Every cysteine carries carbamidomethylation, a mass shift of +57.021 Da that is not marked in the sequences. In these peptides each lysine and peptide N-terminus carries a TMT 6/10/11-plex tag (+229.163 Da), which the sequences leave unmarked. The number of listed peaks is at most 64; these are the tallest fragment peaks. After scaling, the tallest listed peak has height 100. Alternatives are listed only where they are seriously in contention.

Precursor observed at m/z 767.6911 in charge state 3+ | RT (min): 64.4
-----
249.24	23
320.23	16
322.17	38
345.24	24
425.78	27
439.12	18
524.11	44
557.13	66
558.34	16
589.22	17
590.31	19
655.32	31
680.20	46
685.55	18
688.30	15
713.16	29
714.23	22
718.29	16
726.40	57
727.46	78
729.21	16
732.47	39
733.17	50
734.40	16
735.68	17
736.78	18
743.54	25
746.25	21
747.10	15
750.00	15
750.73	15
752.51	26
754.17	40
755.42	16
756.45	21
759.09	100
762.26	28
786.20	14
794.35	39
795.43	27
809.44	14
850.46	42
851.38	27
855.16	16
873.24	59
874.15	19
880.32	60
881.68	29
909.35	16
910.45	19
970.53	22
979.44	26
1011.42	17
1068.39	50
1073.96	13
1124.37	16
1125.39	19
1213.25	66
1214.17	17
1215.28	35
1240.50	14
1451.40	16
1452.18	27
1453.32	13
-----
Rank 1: DPN[+0.9840]GVHPDDQSDSNASFLR (confidence 75%)
Explained peaks: 345.24 b1, 425.78 b6++, 557.13 b3, 589.22 b9++, 713.16 b5, 726.40 y13++, 754.17 b12++, 794.35 y7, 850.46 b6, 851.38 b6 isotope, 855.16 b14++, 873.24 y16++, 909.35 y8, 1124.37 y10, 1451.40 y13

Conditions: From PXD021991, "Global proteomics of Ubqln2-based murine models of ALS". The study covers Homo sapiens and Mus musculus. Recorded for this sample: material: hippocampus; tmt channels: Ubqln2 knockout and wild type littermates mixed; method: TMT10-plex SPS-MS3, Orbitrap Fusion; fraction: 4. The proteins were cleaved with trypsin. Fragmentation by CID. Fragment masses are of low resolution, good to about 0.5 m/z.